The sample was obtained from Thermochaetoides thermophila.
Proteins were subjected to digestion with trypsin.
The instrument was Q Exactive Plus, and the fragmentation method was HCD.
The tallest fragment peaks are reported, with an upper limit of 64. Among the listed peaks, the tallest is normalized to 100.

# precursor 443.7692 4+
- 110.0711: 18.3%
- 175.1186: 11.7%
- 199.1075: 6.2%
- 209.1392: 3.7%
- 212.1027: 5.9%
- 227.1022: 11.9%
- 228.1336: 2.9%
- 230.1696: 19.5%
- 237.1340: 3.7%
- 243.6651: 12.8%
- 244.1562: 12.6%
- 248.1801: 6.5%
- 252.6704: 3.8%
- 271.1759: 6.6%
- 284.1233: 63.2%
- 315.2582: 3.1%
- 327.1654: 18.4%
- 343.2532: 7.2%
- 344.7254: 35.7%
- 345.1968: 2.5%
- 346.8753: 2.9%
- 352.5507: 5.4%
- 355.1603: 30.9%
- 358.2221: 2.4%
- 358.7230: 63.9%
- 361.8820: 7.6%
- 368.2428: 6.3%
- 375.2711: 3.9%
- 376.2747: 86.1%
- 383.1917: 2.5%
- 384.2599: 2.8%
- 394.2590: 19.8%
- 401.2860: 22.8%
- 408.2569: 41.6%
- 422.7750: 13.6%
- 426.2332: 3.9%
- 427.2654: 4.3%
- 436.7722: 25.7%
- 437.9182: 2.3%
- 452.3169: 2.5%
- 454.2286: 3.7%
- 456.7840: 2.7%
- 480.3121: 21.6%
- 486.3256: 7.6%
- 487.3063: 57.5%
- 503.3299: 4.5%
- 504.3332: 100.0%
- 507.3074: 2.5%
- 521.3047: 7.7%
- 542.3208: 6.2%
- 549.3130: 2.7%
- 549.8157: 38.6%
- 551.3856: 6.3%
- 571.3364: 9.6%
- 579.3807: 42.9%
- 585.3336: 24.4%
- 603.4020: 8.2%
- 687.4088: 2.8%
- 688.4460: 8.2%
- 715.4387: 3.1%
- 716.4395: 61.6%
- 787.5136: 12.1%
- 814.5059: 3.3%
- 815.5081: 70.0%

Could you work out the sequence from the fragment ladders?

A precursor at m/z 443.7692 with charge 4+ means a neutral mass of 1771.048 Da.

Series: y; read from: C-terminus; start: water plus a proton (19.018):
y1 376.2747: +357.2569 = K(+229.16)
y2 504.3332: +128.0585 = Q
y3 603.4020: +99.0688 = V
Mass difference, last y ion to MH+: 1168.65 = a gap, left open

b series, reading in from the N-terminus, initial value a proton (1.007):
b1 343.2532: +342.2459 = L/I with the terminal +229.16
b2 480.3121: +137.0589 = H
b3 579.3807: +99.0686 = V
b4 716.4395: +137.0588 = H
b5 815.5081: +99.0686 = V

Between the cleavages of b 815.5081 and y 603.4020, by the precursor mass: 354.15 = a gap, left open

That gives (+229.16)-LHVHV[gap 354.15]VQK(+229.16); these steps do not settle the rest. L stands for leucine or isoleucine, which have the same mass.

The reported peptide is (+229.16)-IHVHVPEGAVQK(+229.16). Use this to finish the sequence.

354.15 Da is PEGA, whose residues add up to 354.154.
The peptide's calculated mass is 1771.051 Da.

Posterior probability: 0.99
Fragment matches:
* 110.0711 = immonium H
* 199.1075 = internal-PE-CO
* 209.1392 = internal-HV-CO
* 227.1022 = internal-PE
* 228.1336 = internal-VQ
* 230.1696 = tag ion
* 237.1340 = internal-HV
* 244.1562 = y2-NH3++
* 252.6704 = y2++
* 284.1233 = internal-PEG
* 315.2582 = a1
* 343.2532 = b1
* 355.1603 = internal-PEGA
* 358.7230 = b4++
* 376.2747 = y1
* 383.1917 = internal-VPEG
* 408.2569 = b5++
* 452.3169 = a2
* 454.2286 = internal-PEGAV
* 456.7840 = b6++
* 480.3121 = b2
* 486.3256 = y2-H2O
* 487.3063 = y2-NH3
* 504.3332 = y2
* 521.3047 = b7++
* 549.8157 = b8++
* 551.3856 = a3
* 579.3807 = b3
* 585.3336 = b9++
* 603.4020 = y3
* 688.4460 = a4
* 716.4395 = b4
* 787.5136 = a5
* 815.5081 = b5